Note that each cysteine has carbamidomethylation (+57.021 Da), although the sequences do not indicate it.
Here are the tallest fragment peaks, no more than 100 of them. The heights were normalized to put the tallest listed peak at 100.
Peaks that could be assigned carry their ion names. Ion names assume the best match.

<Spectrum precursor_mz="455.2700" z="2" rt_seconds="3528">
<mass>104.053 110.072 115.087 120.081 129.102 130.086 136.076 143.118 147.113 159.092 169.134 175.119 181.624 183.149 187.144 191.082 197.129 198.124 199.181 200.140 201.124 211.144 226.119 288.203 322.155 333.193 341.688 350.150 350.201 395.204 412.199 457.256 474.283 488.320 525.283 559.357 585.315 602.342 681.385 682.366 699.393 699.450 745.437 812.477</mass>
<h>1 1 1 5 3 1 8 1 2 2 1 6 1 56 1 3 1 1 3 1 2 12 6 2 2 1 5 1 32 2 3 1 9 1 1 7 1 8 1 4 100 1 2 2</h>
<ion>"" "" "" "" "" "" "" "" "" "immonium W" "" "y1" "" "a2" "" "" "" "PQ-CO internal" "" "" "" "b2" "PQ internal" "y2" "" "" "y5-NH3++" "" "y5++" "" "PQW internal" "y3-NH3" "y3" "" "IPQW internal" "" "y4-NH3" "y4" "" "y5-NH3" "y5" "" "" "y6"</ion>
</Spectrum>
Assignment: PIPQWIR
Posterior probability: 0.90
Next best: none
Molecular formula: C44H68N12O9
Calculated mass: 908.5232 Da
Intensity explained: 82%

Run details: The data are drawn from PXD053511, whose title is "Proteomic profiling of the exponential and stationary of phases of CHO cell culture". The sample derives from Cricetulus griseus. The sample: strain: CHO-K1GS (non-antibody producing); material: cell pellet; medium: CD FortiCHO with 4 mM L-glutamine; treatment: cycloheximide before harvest; dose: 100 µg/ml for 5 min; time: 96 h (exponential phase). Digestion enzyme: trypsin. Instrument used: Orbitrap Eclipse. Fragmentation used: HCD.